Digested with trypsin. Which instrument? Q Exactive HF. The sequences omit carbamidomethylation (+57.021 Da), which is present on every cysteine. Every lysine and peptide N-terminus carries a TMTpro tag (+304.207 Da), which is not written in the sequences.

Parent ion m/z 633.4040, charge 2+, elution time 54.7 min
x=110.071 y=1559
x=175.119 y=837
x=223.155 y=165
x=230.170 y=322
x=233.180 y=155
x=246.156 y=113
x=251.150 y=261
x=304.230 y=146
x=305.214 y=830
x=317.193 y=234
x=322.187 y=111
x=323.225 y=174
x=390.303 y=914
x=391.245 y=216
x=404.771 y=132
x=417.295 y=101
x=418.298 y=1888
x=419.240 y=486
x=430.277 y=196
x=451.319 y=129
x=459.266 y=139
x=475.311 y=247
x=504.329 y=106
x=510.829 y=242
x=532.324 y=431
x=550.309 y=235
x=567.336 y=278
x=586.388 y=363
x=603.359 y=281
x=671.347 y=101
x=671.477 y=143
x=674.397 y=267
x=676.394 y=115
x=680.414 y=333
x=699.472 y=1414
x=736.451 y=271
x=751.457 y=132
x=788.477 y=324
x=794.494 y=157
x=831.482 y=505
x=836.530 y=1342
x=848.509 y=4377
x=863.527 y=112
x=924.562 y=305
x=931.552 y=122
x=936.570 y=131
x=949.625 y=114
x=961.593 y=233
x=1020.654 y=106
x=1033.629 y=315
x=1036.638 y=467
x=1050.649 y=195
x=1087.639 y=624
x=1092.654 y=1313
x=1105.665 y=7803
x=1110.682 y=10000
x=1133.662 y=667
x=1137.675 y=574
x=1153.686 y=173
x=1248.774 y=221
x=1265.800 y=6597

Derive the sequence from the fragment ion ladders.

Neutral precursor mass: 1264.793 Da, from m/z 633.4040 at charge 2+.

y-ion series, C-terminus onward, starting at 19.018 (water plus a proton):
y1 175.119: +156.101 = R
y2 246.156: +71.037 = A
y3 317.193: +71.037 = A
y4 430.277: +113.084 = L/I
y5 567.336: +137.059 = H
y6 680.414: +113.078 = L/I
y7 751.457: +71.043 = A
y8 848.509: +97.052 = P
Remaining mass between the last y ion and MH+: 417.29 = L/I with the terminal +304.21

From the N-terminus, the b series, with one proton (1.007) as its origin:
b1 418.298: +417.291 = L/I with the terminal +304.21
b3 586.388: +168.090 = a gap consistent with A + P
b4 699.472: +113.084 = L/I
b5 836.530: +137.058 = H
b7 1020.654: +184.124 = a gap consistent with A + L/I
Step from the final b ion to the whole peptide (MH+ - H2O): 227.14 = a gap consistent with A + R, or L/I + N, or Q + V

The matched peptide is LPALHIAAR, calculated mass 1264.794 Da. The steps do not tell L from I, so the letters chosen there are not shown by the ladders.

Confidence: 0.99
Ion assignments: y1 +R (175.119), y2 +A (246.156), y3 +A (317.193), y4 +I (430.277), y5 +H (567.336), y6 +L (680.414), y7 +A (751.457), y8 +P (848.509), b1 +L (418.298), b3 +PA (586.388), b4 +L (699.472), b5 +H (836.530), b6(2+) +I (475.311), b7 +A (1020.654), b7(2+) (510.829), y5-NH3 (550.309), y8-NH3 (831.482), a1 (390.303), a4 (671.477), prec (1265.800), internal ALH (322.187), internal PALH (419.240), internal PALHI (532.324), internal PALHIA (603.359), imm(H) (110.071), tag ion (305.214)